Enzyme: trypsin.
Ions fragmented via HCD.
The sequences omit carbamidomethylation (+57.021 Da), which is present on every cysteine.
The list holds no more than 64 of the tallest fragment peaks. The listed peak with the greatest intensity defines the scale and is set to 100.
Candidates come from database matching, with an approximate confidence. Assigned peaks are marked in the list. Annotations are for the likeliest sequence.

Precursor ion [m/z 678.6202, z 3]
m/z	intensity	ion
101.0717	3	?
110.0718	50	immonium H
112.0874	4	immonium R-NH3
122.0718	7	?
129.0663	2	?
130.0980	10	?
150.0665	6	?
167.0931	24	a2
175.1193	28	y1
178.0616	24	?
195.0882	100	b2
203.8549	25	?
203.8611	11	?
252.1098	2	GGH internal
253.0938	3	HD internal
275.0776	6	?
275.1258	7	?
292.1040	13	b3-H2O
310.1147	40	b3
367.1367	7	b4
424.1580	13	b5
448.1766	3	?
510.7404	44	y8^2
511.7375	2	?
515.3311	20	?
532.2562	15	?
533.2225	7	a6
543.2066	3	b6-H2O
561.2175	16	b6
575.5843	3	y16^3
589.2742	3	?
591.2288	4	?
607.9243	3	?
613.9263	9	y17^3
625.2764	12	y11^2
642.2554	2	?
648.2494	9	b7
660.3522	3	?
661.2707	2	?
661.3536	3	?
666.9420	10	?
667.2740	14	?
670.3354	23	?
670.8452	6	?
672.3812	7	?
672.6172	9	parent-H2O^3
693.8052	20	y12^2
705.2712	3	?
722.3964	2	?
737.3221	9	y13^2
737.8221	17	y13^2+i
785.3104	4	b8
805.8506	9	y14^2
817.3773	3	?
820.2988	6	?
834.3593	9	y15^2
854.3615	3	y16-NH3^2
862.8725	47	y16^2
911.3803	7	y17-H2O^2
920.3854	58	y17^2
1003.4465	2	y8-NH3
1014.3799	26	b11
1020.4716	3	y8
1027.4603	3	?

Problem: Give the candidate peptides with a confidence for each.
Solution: GHDGGHSHGGDMSN[Deamidated]RPVCR
Confidence: almost certain, 99%